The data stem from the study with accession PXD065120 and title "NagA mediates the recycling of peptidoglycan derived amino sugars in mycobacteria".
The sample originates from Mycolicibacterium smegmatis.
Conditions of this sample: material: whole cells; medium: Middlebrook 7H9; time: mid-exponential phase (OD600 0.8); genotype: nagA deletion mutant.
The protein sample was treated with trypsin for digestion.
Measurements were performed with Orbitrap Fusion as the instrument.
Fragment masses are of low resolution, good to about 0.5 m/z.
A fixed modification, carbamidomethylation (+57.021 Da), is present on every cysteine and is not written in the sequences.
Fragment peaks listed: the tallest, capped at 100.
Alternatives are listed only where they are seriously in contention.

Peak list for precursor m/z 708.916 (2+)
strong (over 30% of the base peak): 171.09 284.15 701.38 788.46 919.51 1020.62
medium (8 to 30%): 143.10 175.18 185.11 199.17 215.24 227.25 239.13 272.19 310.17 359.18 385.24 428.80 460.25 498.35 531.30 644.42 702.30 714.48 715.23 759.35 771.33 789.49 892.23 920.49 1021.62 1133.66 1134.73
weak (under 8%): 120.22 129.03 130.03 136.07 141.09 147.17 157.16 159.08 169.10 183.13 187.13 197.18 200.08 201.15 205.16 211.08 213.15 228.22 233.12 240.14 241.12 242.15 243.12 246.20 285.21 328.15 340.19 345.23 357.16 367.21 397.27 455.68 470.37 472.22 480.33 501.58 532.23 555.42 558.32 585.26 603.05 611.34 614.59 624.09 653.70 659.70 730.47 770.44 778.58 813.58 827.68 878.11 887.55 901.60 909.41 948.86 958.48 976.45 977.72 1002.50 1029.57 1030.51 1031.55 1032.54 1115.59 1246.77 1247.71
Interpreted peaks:
175.18: y(1) +R
359.18: y(3) +AL
460.25: y(4) +T
531.30: y(5) +A
644.42: y(6) +L
701.38: y(7) +G
788.46: y(8) +S
919.51: y(9) +M
1020.62: y(10) +T
1133.66: y(11) +L
1246.77: y(12) +L
171.09: b(2) +GI
284.15: b(3) +L
397.27: b(4) +L
498.35: b(5) +T
157.16: y(1)-H2O
770.44: y(8)-H2O
1002.50: y(10)-H2O
1115.59: y(11)-H2O
480.33: b(5)-H2O
611.34: b(6)-H2O
143.10: a(2)
470.37: a(5)
532.23: y(5) M+1
702.30: y(7) M+1
789.49: y(8) M+1
920.49: y(9) M+1
1021.62: y(10) M+1
1134.73: y(11) M+1
1247.71: y(12) M+1
Candidates, best first:
#1 GILLTMSGLATALR - 99%
Chemical formula: C62H113N17O18S
Calculated mass: 1415.8170 Da
Share of listed intensity explained: 59%
Organism: Mycolicibacterium smegmatis
Order taken from the database: G1-I2, A12-L13